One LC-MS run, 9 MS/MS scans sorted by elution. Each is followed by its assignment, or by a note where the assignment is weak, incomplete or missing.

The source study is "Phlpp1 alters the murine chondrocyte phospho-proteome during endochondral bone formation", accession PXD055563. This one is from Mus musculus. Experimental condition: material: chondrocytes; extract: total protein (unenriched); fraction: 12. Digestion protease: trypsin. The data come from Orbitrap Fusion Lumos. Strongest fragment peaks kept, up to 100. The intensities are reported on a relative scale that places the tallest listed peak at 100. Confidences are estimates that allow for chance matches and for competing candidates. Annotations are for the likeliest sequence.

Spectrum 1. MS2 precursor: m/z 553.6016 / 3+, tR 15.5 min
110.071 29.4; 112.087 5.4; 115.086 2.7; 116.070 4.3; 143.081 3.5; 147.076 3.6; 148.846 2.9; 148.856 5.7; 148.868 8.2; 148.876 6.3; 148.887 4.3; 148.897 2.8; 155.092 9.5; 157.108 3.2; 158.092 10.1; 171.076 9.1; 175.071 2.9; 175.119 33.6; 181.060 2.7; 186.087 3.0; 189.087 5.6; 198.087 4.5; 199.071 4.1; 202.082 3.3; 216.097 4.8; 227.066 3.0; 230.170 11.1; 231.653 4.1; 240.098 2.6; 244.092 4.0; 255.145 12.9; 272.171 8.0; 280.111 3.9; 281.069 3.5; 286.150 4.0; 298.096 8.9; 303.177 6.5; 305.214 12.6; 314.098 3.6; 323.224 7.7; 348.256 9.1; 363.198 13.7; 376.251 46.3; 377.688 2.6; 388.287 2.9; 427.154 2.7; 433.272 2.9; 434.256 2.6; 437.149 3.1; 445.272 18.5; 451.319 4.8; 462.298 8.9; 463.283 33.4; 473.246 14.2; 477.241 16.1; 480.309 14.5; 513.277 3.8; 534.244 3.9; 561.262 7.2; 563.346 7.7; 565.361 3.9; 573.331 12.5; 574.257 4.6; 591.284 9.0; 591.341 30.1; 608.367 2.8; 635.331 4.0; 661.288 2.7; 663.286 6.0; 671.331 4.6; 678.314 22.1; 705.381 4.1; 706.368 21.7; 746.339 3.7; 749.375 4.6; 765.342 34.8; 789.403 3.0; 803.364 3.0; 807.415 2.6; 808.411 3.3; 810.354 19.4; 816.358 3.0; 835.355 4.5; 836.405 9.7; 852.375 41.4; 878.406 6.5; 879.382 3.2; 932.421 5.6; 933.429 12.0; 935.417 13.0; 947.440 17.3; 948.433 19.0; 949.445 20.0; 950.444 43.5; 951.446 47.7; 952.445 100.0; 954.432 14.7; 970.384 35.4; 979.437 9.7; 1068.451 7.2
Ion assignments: 175.119 [y1 +R], 363.198 [y3 +ST], 477.241 [y4 +N], 591.284 [y5 +N], 678.314 [y6 +S], 765.342 [y7 +S], 852.375 [y8 +S], 1068.451 [y10 +N(+0.98)T], 376.251 [b1 +(+304.21)-A], 463.283 [b2 +S], 591.341 [b3 +Q], 706.368 [b4 +N(+0.98)], 807.415 [b5 +T], 157.108 [y1-H2O], 158.092 [y1-NH3], 574.257 [y5-NH3], 661.288 [y6-NH3], 835.355 [y8-NH3], 935.417 [y9-H2O], 445.272 [b2-H2O], 573.331 [b3-H2O], 789.403 [b5-H2O], 348.256 [a1], 563.346 [a3], 112.087 [immonium R-NH3], 305.214 [tag ion]
Candidates:
  (+304.21)-ASQN(+0.98)TSSSNNSTR	high, 98%
Molecular formula: C57[13C]7H108N20[15N]2O29 | Error: +0.1 ppm | Protein: Zinc finger RNA-binding protein (Zfr, O88532) | Residues whose order the peaks leave open: S11-T12

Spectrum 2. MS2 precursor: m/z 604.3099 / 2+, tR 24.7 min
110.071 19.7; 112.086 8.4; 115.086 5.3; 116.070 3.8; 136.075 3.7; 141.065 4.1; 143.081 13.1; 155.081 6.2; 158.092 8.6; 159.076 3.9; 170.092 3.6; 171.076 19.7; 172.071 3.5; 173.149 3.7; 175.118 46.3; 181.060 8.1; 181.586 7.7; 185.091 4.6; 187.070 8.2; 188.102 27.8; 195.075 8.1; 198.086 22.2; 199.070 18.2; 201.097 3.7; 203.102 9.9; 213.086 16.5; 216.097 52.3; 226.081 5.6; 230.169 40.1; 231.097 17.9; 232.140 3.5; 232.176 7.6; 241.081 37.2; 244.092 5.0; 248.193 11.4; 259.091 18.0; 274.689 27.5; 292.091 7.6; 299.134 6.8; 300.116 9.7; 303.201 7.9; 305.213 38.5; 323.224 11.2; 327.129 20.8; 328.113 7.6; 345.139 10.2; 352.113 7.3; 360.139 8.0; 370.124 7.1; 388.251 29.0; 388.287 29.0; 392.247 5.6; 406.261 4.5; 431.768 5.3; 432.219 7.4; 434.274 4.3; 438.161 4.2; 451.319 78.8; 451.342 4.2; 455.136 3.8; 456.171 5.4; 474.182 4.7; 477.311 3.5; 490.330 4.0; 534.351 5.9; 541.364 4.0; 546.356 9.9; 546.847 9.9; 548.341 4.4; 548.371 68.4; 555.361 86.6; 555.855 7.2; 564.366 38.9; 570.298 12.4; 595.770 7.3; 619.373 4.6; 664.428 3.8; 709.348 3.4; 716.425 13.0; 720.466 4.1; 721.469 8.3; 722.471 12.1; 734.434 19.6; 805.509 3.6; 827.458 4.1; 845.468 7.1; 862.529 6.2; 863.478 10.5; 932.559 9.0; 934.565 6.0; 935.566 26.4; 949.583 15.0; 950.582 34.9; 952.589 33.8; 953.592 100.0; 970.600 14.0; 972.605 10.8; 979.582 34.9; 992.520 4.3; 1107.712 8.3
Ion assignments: 451.319 [y1 +K(+304.21)], 548.371 [y2 +P], 734.434 [y4 +EG], 863.478 [y5 +E], 992.520 [y6 +E], 216.097 [b2 +NT], 345.139 [b3 +E], 474.182 [b4 +E], 716.425 [y4-H2O], 845.468 [y5-H2O], 198.086 [b2-H2O], 199.070 [b2-NH3], 327.129 [b3-H2O], 328.113 [b3-NH3], 456.171 [b4-H2O], 188.102 [a2], 360.139 [internal TEE], 305.213 [tag ion]
Candidates:
  NTEEEGPK(+304.21)	high, 98%
Molecular formula: C44[13C]7H83N11[15N]2O20 | Error: -0.0 ppm | Protein: Bcl-2-associated transcription factor 1 (Bclaf1, Q8K019) | Residues whose order the peaks leave open: N1-T2, E5-G6

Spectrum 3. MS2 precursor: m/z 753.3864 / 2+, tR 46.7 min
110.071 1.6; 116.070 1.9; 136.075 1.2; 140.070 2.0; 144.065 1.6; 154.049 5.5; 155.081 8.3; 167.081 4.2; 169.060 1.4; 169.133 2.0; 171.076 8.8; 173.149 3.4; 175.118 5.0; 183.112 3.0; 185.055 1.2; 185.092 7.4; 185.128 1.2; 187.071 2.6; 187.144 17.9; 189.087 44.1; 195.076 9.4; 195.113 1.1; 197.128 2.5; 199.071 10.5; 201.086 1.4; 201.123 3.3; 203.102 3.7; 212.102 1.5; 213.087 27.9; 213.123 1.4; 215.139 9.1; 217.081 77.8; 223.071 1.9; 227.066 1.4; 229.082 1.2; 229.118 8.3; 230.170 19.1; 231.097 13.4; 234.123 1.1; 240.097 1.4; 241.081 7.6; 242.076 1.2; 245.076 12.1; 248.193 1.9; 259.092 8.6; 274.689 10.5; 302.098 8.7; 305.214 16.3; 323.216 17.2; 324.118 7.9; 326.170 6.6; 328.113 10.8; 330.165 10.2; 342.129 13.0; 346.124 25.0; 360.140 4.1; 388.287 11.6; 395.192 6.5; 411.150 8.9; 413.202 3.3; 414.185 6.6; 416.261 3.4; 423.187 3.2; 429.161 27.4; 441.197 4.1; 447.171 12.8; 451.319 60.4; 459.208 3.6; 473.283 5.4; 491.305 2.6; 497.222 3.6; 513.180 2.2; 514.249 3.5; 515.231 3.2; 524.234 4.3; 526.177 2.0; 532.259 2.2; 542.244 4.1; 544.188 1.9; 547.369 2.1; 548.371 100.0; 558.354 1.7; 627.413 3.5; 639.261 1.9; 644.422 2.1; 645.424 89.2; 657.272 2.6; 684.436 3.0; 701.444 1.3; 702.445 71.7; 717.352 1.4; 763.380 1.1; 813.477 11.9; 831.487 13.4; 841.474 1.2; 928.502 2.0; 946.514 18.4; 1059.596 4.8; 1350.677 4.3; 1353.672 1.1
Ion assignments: 451.319 [y1 +K(+304.21)], 548.371 [y2 +P], 645.424 [y3 +P], 702.445 [y4 +G], 831.487 [y5 +E], 946.514 [y6 +D], 1059.596 [y7 +L], 217.081 [b2 +SE], 346.124 [b3 +E], 447.171 [b4 +T], 627.413 [y3-H2O], 684.436 [y4-H2O], 813.477 [y5-H2O], 928.502 [y6-H2O], 199.071 [b2-H2O], 328.113 [b3-H2O], 429.161 [b4-H2O], 542.244 [b5-H2O], 657.272 [b6-H2O], 189.087 [a2], 155.081 [internal GP], 169.060 [internal EG-H2O], 187.071 [internal EG], 187.144 [internal TL-CO], 195.113 [internal PP], 197.128 [internal TL-H2O], 201.123 [internal LD-CO], 203.102 [internal ET-CO], 213.087 [internal ET-H2O], 215.139 [internal TL], 227.066 [internal DE-H2O], 229.118 [internal LD], 231.097 [internal ET], 241.081 [internal EE-H2O], 245.076 [internal DE], 259.092 [internal EE], 302.098 [internal DEG], 330.165 [internal TLD], 342.129 [internal EET-H2O], 360.140 [internal EET], 459.208 [internal ETLD], 305.214 [tag ion]
Candidates:
  SEETLDEGPPK(+304.21)	high, 99%
Molecular formula: C58[13C]7H105N13[15N]2O25 | Error: +0.1 ppm | Protein: Peptidyl-prolyl cis-trans isomerase FKBP3 (Fkbp3, Q62446) | Residues whose order the peaks leave open: S1-E2

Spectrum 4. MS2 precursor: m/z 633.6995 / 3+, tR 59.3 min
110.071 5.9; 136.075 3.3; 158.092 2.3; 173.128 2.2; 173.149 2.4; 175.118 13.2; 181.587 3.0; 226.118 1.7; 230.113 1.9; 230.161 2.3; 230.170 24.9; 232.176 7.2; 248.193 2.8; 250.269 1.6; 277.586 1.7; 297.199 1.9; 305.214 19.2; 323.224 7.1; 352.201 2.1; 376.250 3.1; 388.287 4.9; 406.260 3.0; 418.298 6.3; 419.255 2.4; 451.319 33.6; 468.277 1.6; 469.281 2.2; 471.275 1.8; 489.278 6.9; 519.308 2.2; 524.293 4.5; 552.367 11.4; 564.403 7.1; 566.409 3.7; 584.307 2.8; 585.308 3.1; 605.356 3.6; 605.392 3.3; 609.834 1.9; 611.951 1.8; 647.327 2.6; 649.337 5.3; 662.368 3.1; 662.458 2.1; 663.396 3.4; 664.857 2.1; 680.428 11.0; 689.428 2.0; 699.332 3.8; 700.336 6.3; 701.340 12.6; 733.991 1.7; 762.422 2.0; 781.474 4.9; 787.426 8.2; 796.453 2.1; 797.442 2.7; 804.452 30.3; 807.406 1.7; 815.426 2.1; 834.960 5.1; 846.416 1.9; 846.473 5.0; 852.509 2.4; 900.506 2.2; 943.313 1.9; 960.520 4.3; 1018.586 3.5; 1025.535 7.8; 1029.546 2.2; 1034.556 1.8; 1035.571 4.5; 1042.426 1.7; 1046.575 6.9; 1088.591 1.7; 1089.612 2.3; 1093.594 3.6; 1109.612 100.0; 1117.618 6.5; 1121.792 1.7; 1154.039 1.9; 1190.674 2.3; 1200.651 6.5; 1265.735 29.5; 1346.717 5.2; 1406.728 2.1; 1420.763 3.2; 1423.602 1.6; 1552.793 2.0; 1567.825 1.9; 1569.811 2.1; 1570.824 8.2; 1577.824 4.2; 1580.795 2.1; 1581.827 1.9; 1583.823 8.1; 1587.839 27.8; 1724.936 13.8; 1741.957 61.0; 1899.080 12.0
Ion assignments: 451.319 [y1 +K(+304.21)], 552.367 [y2 +T], 680.428 [y3 +Q], 781.474 [y4 +T], 852.509 [y5 +A], 418.298 [b1 +(+304.21)-I], 689.428 [b3 +RD], 804.452 [b4 +D], 1046.575 [b6 +LE], 1117.618 [b7 +A], 609.834 [b8++ +T], 1346.717 [b9 +Q], 663.396 [y3-NH3], 787.426 [b4-NH3], 900.506 [b5-NH3], 1029.546 [b6-NH3], 1200.651 [b8-H2O], 664.857 [b9-H2O++], 1018.586 [a6], 305.214 [tag ion]
Candidates:
  (+304.21)-IRDDLEATQTK(+304.21) via the M+1 peak	high, 99%
Molecular formula: C69[13C]14H142N18[15N]4O27 | Protein: A-kinase anchor protein 9 (Akap9, Q70FJ1) | Residues whose order the peaks leave open: R2-D3, L5-E6

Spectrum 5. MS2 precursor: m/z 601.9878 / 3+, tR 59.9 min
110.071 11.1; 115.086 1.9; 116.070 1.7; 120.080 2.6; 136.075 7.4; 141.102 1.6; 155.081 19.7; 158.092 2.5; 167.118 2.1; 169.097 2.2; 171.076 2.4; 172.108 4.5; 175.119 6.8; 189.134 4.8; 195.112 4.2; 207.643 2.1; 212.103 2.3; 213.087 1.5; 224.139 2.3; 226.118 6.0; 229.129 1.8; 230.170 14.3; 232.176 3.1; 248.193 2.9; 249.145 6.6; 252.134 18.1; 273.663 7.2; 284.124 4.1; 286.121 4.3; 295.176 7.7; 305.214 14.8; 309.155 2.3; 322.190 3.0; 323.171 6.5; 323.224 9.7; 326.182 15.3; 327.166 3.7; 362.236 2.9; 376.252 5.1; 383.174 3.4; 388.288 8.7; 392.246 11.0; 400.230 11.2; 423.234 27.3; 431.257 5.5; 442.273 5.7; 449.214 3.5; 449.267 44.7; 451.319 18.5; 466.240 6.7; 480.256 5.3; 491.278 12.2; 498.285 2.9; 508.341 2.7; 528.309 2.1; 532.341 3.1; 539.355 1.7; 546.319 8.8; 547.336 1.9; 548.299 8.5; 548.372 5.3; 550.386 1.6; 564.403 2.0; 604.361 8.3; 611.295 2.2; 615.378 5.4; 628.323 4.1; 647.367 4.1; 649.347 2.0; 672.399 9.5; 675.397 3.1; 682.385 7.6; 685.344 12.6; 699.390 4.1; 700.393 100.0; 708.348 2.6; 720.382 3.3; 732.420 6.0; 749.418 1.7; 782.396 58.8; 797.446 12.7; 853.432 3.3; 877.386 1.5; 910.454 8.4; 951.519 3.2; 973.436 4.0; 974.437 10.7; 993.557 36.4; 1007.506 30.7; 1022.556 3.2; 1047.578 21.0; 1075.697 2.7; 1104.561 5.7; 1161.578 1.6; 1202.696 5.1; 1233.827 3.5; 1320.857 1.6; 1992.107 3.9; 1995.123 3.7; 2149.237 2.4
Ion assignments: 189.134 [y1 +R(+14.02)], 400.230 [y4 +PGG], 249.145 [y5++ +P], 628.323 [y6 +M], 685.344 [y7 +G], 782.396 [y8 +P], 853.432 [y9 +A], 910.454 [y10 +G], 1007.506 [y11 +P], 1104.561 [y12 +P], 1161.578 [y13 +G], 392.246 [b1 +(+304.21)-S], 449.267 [b2 +G], 546.319 [b3 +P], 700.393 [b5 +PG], 797.446 [b6 +P], 951.519 [b8 +PG], 1022.556 [b9 +A], 172.108 [y1-NH3], 229.129 [y2-NH3], 480.256 [y5-NH3], 611.295 [y6-NH3], 431.257 [b2-H2O], 528.309 [b3-H2O], 682.385 [b5-H2O], 672.399 [a5], 141.102 [internal AP-CO], 155.081 [internal GP], 167.118 [internal PP-CO], 169.097 [internal AP], 195.112 [internal PP], 212.103 [internal PGG], 226.118 [internal PGA], 252.134 [internal GPP], 286.121 [internal PGM], 309.155 [internal GPPG], 323.171 [internal PPGA], 383.174 [internal PGMP], 305.214 [tag ion]
Candidates:
  (+304.21)-SGPPGPPGAPGMPPGGR(+14.02)	fairly high, 90%
Molecular formula: C73[13C]7H127N21[15N]2O22S | Error: -0.4 ppm | Protein: Far upstream element-binding protein 2 (Khsrp, Q3U0V1) | Residues whose order the peaks leave open: P14-G16

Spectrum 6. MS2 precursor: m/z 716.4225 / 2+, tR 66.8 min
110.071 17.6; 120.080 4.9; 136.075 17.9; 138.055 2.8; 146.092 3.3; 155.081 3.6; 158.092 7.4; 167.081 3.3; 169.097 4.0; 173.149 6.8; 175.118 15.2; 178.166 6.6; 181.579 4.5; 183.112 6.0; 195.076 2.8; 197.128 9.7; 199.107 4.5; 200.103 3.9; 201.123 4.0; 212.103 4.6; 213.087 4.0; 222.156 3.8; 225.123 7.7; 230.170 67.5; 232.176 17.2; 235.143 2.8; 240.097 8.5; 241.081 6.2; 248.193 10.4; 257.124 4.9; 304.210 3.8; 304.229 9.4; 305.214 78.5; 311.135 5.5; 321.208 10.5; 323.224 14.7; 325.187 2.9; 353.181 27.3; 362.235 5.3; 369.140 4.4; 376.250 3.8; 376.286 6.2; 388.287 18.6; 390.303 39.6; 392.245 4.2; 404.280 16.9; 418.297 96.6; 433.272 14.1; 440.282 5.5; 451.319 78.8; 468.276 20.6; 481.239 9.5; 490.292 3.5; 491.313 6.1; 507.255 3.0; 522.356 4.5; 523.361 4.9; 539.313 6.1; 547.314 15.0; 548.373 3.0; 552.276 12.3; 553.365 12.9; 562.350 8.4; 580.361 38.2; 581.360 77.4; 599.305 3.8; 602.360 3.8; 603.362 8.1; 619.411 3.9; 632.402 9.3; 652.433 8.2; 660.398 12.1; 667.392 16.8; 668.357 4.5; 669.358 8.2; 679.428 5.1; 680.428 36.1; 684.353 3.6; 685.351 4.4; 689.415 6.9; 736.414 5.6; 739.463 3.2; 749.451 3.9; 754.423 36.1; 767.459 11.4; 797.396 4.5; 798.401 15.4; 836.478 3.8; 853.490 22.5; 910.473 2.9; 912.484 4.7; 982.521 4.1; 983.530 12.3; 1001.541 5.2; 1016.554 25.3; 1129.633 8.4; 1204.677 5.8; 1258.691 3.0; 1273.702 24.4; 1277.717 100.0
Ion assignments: 451.319 [y1 +K(+304.21)], 522.356 [y2 +A], 404.280 [b1 +(+304.21)-V], 668.357 [b3 +C(+47.98)L], 797.396 [b4 +E], 910.473 [b5 +L], 376.286 [a1], 305.214 [tag ion]
Candidates:
  (+304.21)-VC(+47.98)LELAK(+304.21)	low, 40%

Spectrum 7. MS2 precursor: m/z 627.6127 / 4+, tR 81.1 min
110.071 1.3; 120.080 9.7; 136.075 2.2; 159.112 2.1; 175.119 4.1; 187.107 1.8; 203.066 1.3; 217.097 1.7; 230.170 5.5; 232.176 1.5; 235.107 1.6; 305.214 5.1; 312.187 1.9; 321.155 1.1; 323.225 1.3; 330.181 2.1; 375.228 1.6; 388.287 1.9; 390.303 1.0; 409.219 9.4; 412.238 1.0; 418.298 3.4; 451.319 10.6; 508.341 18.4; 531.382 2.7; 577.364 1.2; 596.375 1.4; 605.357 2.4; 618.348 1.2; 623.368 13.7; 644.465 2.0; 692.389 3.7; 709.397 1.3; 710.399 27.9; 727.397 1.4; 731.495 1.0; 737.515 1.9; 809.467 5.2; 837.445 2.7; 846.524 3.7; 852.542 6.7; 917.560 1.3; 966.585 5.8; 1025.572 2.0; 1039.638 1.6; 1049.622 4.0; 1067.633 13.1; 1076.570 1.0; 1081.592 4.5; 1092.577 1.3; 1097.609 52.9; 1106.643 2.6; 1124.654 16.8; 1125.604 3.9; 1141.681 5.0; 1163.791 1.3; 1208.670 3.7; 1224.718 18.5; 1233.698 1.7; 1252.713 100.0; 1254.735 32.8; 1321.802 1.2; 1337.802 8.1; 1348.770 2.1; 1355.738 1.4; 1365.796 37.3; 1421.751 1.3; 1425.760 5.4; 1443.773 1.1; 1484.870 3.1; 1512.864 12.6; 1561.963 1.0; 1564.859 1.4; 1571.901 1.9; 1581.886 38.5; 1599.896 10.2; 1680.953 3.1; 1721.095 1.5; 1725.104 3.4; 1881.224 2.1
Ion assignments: 451.319 [y1 +K(+304.21)], 508.341 [y2 +G], 623.368 [y3 +N(+0.98)], 312.187 [y3++], 710.399 [y4 +S], 809.467 [y5 +V], 692.389 [y10++], 737.515 [b1 +(+304.21)-K(+304.21)], 852.542 [b2 +D], 966.585 [b3 +N], 1067.633 [b4 +T], 1124.654 [b5 +G], 1252.713 [b6 +Q], 1365.796 [b7 +I], 1512.864 [b8 +F], 1599.896 [b9 +S], 605.357 [y3-H2O], 1125.604 [y8-NH3], 1049.622 [b4-H2O], 1106.643 [b5-H2O], 618.348 [b6-NH3++], 1348.770 [b7-NH3], 1581.886 [b9-H2O], 1680.953 [b10-H2O], 1039.638 [a4], 1224.718 [a6], 1337.802 [a7], 1484.870 [a8], 1571.901 [a9], 159.112 [internal SV-CO], 187.107 [internal SV], 203.066 [internal SN(+0.98)], 217.097 [internal FS-H2O], 235.107 [internal FS], 120.080 [immonium F], 305.214 [tag ion]
Candidates:
  (+304.21)-K(+304.21)DNTGQIFSVVSN(+0.98)GK(+304.21)	high, 99%
Molecular formula: C92[13C]21H186N22[15N]6O34 | Error: +0.2 ppm | Protein: Thrombospondin-1 (Thbs1, P35441) | Residues whose order the peaks leave open: none

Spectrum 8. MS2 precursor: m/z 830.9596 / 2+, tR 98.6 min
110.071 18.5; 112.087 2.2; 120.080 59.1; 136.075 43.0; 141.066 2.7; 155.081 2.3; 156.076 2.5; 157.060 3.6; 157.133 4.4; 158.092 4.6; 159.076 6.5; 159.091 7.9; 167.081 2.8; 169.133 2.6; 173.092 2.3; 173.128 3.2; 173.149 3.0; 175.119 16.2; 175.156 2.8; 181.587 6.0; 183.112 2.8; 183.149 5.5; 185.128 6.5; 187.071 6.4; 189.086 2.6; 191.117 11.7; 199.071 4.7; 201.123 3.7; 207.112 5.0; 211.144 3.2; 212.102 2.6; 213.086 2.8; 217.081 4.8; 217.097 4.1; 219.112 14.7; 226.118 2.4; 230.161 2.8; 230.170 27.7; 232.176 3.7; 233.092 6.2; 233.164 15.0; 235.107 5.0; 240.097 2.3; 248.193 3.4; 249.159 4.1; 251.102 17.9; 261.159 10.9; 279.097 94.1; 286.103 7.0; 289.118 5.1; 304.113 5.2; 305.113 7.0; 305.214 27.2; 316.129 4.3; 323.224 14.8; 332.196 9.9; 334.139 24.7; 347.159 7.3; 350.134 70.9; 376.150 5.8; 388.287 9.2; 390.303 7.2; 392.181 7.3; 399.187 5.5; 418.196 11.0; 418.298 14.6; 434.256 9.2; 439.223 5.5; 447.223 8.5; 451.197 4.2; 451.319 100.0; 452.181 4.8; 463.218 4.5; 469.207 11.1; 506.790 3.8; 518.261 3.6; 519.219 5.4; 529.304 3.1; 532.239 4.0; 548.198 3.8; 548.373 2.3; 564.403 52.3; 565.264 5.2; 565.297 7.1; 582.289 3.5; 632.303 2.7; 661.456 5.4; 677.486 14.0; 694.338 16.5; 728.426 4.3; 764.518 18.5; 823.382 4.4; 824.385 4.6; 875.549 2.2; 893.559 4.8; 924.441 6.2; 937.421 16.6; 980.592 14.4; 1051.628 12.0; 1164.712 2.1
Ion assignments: 451.319 [y1 +K(+304.21)], 564.403 [y2 +I], 677.486 [y3 +L], 764.518 [y4 +S], 893.559 [y5 +E], 980.592 [y6 +S], 1051.628 [y7 +A], 1164.712 [y8 +L], 279.097 [b2 +YD], 350.134 [b3 +A], 875.549 [y5-H2O], 251.102 [a2], 141.066 [internal AS-H2O], 157.133 [internal LA-CO], 159.076 [internal AS], 173.128 [internal SL-CO], 183.112 [internal SL-H2O], 185.128 [internal LA], 187.071 [internal DA], 189.086 [internal SE-CO], 191.117 [internal AF-CO], 199.071 [internal SE-H2O], 201.123 [internal SL], 217.081 [internal SE], 219.112 [internal AF], 233.164 [internal FL-CO], 261.159 [internal FL], 286.103 [internal SES-H2O], 304.113 [internal SES], 332.196 [internal AFL], 334.139 [internal DAF], 447.223 [internal DAFL], 120.080 [immonium F], 136.075 [immonium Y], 305.214 [tag ion]
Candidates:
  YDAFLASESLIK(+304.21)	high, 99%
Molecular formula: C71[13C]7H122N14[15N]2O23 | Error: +0.1 ppm | Protein: Large ribosomal subunit protein uL1 (Rpl10a, P53026) | Residues whose order the peaks leave open: Y1-D2

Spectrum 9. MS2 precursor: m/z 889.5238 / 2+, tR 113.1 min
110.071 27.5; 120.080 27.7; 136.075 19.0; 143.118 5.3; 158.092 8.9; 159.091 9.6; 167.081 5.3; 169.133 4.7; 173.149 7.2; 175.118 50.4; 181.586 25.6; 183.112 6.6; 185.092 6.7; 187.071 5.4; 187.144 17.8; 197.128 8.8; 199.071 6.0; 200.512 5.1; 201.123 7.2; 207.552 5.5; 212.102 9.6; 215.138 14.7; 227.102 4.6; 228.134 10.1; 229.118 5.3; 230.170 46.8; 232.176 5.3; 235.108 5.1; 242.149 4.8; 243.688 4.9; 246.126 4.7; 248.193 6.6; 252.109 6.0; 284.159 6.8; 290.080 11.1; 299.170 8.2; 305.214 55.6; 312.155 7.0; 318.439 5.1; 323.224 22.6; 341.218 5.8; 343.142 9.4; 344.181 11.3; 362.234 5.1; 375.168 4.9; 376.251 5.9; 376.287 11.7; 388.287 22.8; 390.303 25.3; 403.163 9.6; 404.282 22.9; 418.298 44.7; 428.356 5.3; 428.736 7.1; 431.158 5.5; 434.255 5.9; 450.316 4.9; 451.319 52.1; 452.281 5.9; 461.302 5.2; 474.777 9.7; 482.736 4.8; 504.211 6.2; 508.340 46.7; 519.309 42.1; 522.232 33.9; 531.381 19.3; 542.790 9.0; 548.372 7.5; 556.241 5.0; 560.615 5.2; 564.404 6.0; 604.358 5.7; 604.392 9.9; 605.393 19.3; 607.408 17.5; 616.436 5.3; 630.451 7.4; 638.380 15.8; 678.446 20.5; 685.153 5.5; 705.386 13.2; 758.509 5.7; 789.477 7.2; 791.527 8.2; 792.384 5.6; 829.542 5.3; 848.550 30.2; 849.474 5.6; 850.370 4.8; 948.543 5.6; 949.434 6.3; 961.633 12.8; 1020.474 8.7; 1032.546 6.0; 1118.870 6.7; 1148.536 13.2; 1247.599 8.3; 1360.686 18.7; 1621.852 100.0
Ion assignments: 451.319 [y1 +K(+304.21)], 508.340 [y2 +G], 607.408 [y3 +V], 678.446 [y4 +A], 791.527 [y5 +L], 848.550 [y6 +G], 961.633 [y7 +I], 215.138 [b2 +TI], 344.181 [b3 +E], 504.211 [b4 +C(+57.02)], 197.128 [b2-H2O], 187.144 [a2], 305.214 [tag ion]
Candidates:
  TIEC(+57.02)ISLIGLAVGK(+304.21)	high, 99%
Molecular formula: C73[13C]7H141N17[15N]2O23S | Error: -0.8 ppm | Protein: Importin-5 (Ipo5, Q8BKC5) | Residues whose order the peaks leave open: T1-I2, I5-L7